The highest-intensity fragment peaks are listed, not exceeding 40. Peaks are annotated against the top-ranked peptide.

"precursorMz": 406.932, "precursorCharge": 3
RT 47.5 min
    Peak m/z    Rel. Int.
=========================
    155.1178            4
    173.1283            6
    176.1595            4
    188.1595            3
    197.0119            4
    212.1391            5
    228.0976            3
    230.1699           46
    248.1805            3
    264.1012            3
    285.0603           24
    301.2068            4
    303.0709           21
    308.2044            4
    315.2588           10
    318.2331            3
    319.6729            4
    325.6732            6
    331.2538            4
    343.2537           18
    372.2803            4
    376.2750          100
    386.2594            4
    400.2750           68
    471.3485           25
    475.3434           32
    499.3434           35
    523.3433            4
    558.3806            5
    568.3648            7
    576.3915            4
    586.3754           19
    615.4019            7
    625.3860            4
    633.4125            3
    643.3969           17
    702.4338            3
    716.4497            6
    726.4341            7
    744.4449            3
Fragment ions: y1 376.2750; y2 475.3434; y3 576.3915; y4 633.4125; b1 343.2537; b2 400.2750; b3 499.3434; b4 586.3754; b5 643.3969; b6 744.4449; y3-H2O 558.3806; y4-H2O 615.4019; y4-H2O 2+ 308.2044; y5-H2O 702.4338; b4-H2O 568.3648; b5-H2O 625.3860; b6-H2O 726.4341; a1 315.2588; a2 372.2803; a3 471.3485; a6 716.4497; cleaved tag 230.1699
Potential peptides:
#1 [TMT6plex]-LGVSGTVK[TMT6plex] (confidence 99%)
Modifications: a TMT 6/10/11-plex tag on the N-terminus and a TMT 6/10/11-plex tag on K8
Chemical formula: C49[13C]8H101N11[15N]2O15
Source protein: GH20802p (Dmel\CG2233, Q9W3L4)

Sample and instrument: The origin of the sample is Drosophila melanogaster. The sample: run type: fraction series; strain: w1118; material: thorax (skeletal muscle), male; mixed conditions: age 1 week and 8 weeks; fraction: 6. Protein cleavage by trypsin. Fragmentation by HCD; spectra measured on Orbitrap Fusion.